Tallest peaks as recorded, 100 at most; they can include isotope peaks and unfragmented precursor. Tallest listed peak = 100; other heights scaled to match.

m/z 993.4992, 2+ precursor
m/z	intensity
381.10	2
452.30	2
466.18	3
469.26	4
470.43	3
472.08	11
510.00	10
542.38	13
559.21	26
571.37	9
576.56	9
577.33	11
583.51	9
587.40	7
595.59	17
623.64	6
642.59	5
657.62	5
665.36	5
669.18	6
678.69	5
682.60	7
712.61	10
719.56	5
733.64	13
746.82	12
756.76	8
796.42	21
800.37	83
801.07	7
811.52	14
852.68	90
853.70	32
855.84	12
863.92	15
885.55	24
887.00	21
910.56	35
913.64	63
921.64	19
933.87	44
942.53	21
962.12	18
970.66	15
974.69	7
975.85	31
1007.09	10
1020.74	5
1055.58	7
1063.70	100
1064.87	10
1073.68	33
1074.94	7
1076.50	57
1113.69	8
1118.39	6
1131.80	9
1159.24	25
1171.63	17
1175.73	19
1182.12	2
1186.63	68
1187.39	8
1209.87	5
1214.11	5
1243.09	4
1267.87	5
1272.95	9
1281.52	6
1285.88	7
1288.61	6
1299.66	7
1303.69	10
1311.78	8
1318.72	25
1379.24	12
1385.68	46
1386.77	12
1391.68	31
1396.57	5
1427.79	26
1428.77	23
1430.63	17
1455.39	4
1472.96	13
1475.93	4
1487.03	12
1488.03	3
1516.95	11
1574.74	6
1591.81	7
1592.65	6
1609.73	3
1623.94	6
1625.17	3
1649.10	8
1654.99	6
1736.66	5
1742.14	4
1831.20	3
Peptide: VVPVSLSEVYLLQC(+47.98)NM(+15.99)K [fair]
Observed mass: 1984.984 Da
Explained peaks: 559.21 [y4] | 577.33 [b6-H2O] | 595.59 [b6] | 669.18 [y5-H2O] | 796.42 [y13²⁺] | 800.37 [y6] | 811.52 [b8] | 885.55 [y15-H2O²⁺] | 910.56 [b9] | 913.64 [y7] | 1055.58 [b10-H2O] | 1073.68 [b10] | 1076.50 [y8] | 1186.63 [b11] | 1299.66 [b12] | 1391.68 [y11] | 1427.79 [b13] | 1428.77 [b13 M+1] | 1574.74 [y13-NH3] | 1591.81 [y13] | 1592.65 [y13 M+1]

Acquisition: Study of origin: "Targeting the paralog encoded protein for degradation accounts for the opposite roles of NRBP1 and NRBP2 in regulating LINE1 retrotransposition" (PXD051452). Sample from Homo sapiens. Experimental condition: strain: MCF-7; material: cells; extract: immunoprecipitate, in-gel trypsin digest. Proteolytic enzyme: trypsin. Fragment m/z values are accurate only to about 0.5.